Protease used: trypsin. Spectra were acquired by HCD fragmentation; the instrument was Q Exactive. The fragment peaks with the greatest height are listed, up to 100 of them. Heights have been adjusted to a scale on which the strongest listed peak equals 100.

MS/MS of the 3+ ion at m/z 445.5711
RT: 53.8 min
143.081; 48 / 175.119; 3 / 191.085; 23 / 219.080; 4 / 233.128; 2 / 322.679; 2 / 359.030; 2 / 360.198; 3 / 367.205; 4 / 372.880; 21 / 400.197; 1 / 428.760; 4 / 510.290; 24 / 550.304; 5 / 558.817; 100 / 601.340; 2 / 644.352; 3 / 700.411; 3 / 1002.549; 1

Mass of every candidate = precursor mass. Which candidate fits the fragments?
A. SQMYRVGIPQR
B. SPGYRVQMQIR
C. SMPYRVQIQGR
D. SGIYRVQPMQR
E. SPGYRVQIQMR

Chosen: C (SMPYRVQIQGR). Compare the matched b and y ions: 1 for A, 1 for B, 8 for C, 1 for D and 1 for E.

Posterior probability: 0.99
Identified fragments:
175.119 → y1
360.198 → y3
601.340 → y5
700.411 → y6
428.760 → y7^2
510.290 → y8^2
558.817 → y9^2
372.880 → y9^3
219.080 → b2
1002.549 → y8-17
550.304 → y9-17^2
191.085 → a2
644.352 → PYRVQ internal